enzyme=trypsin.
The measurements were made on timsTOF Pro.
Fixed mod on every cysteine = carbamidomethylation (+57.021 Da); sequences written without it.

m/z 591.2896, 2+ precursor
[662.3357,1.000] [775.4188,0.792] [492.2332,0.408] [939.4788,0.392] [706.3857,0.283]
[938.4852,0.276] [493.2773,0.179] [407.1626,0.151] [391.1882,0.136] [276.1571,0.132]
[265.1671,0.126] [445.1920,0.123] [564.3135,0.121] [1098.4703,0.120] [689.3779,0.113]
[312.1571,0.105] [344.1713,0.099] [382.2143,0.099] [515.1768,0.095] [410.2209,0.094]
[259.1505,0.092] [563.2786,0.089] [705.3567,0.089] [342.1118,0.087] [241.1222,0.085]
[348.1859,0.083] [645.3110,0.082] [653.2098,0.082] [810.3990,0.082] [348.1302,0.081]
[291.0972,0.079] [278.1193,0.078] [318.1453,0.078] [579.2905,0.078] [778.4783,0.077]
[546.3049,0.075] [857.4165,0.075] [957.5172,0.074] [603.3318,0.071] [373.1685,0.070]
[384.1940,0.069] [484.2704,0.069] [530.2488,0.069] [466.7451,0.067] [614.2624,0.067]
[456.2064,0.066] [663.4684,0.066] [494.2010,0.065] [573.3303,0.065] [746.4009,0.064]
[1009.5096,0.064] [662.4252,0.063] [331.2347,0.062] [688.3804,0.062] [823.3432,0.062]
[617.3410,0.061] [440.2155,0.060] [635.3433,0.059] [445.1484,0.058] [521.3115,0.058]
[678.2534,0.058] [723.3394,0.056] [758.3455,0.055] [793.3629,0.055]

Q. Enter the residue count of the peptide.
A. Number of residues: 11.

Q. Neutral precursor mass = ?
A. Neutral mass: 1180.565 Da; formula: (m/z − 1.00728) × 2.

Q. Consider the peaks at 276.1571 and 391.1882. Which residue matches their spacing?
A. The gap comes to 115.0311. The residue that fits is aspartate (D), residue mass 115.0269.

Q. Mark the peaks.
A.
276.1571 → y2 +EK
391.1882 → y3 +D
492.2332 → y4 +T
662.3357 → y6 +AV
775.4188 → y7 +L
938.4852 → y8 +Y
1009.5096 → y9 +A
407.1626 → b4
373.1685 → y3-H2O
645.3110 → y6-NH3
445.1920 → int(VTDE)

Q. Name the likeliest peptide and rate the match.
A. DGAYLAVTDEK (prob. 99%)

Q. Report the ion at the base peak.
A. The signal at m/z 662.3357 corresponds to y6, namely the last 6 residues (AVTDEK), charge 1+.

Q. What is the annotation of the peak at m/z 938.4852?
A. The peak at m/z 938.4852 comes from y8, that is, the last 8 residues (YLAVTDEK), charge 1+.

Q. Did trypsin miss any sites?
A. Missed cleavages: none.